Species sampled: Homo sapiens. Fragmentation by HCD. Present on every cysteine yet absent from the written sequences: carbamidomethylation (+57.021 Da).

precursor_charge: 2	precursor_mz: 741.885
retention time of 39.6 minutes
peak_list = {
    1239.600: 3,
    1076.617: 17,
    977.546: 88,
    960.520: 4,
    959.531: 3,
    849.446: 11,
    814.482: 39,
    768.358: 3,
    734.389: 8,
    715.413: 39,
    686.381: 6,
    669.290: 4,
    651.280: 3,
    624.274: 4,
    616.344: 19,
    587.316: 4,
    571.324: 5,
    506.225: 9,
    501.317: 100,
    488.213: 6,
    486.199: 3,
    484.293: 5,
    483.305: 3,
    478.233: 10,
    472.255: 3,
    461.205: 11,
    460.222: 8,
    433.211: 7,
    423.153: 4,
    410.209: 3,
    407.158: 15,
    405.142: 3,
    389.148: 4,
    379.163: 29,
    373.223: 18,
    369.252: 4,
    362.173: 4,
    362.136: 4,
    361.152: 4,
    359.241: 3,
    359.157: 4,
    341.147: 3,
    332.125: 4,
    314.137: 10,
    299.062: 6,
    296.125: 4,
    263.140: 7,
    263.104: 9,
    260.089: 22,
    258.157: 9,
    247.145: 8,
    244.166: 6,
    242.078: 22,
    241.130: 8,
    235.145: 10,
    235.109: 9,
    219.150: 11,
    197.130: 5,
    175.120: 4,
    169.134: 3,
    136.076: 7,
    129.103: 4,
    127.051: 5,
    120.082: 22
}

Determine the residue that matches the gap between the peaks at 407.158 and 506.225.
The residue mass of valine (V) is 99.068, which matches the gap of 99.067.

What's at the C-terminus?
Lysine (K)

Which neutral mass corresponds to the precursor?
Using (m/z − 1.00728) × 2, the mass is 1481.755 Da.

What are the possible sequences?
GSDFVYVVDTRPK, high

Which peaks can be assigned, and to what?
imm. F (120.082) | b2-H2O (127.051) | y1-H2O (129.103) | imm. Y (136.076) | int(FV-CO) (219.150) | int(DF-CO) (235.109) | int(VY-CO) (235.145) | b3-H2O (242.078) | y2 (244.166) | int(FV) (247.145) | int(TR) (258.157) | b3 (260.089) | int(DF) (263.104) | int(VY) (263.140) | int(DFV) (362.173) | a4 (379.163) | b4-H2O (389.148) | b4 (407.158) | int(FVY) (410.209) | int(VDTR) (472.255) | a5 (478.233) | y4-H2O (483.305) | y4-NH3 (484.293) | b5-H2O (488.213) | y4 (501.317) | b5 (506.225) | y5 (616.344) | b6-H2O (651.280) | b6 (669.290) | y6 (715.413) | b7 (768.358) | y7 (814.482) | y8-H2O (959.531) | y8-NH3 (960.520) | y8 (977.546) | y9 (1076.617) | b11 (1239.600)

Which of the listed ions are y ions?
y2, y4, y5, y6, y7, y8 and y9.

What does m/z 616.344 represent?
The m/z 616.344 peak is y5, meaning the last 5 residues (DTRPK), charge 1+.

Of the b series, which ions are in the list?
b3, b4, b5, b6, b7 and b11.